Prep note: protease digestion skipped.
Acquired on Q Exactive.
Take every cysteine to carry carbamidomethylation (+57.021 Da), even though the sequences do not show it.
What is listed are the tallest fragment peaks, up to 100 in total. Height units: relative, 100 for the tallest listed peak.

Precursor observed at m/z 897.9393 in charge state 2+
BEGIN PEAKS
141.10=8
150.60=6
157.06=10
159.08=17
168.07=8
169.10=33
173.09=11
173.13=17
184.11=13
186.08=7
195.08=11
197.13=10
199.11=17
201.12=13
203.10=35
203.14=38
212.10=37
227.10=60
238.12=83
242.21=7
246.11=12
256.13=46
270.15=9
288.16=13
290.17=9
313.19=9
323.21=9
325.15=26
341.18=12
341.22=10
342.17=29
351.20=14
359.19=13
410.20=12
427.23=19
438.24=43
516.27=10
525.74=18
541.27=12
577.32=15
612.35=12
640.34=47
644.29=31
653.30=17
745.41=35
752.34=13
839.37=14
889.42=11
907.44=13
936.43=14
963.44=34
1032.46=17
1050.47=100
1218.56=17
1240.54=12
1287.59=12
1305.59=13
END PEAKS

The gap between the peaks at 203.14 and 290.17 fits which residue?
The residue matching the gap of 87.03 is serine (S), residue mass 87.03.

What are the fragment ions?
[(203.14, "y2+ +AL"), (290.17, "y3+ +S"), (577.32, "y6+ +SIS"), (745.41, "y8+ +PA"), (212.10, "b2+ +NP"), (427.23, "b4+ +SK"), (541.27, "b5+ +N"), (640.34, "b6+ +V"), (963.44, "b8+ +CY"), (1050.47, "b9+ +S"), (525.74, "b9++"), (1218.56, "b11+ +PA"), (1305.59, "b12+ +S"), (653.30, "b12++"), (359.19, "y4-H2O+"), (195.08, "b2-NH3+"), (410.20, "b4-NH3+"), (1032.46, "b9-H2O+"), (644.29, "b12-H2O++"), (184.11, "a2+"), (612.35, "a6+"), (889.42, "precursor-NH3++"), (141.10, "int(PA-CO)"), (159.08, "int(AS)"), (169.10, "int(PA)"), (173.13, "int(SI-CO)"), (201.12, "int(SI)"), (238.12, "int(SPA-H2O)"), (246.11, "int(SSA)"), (256.13, "int(SPA)"), (270.15, "int(SIS-H2O)"), (288.16, "int(SIS)"), (313.19, "int(PSK)")]

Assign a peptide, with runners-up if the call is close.
NPSKNVCYSPASISSAL
Confidence: 0.99
Alternatives: n/a

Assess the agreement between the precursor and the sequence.
Taking 897.9382 as the calculated m/z, the error equals +1.3 ppm.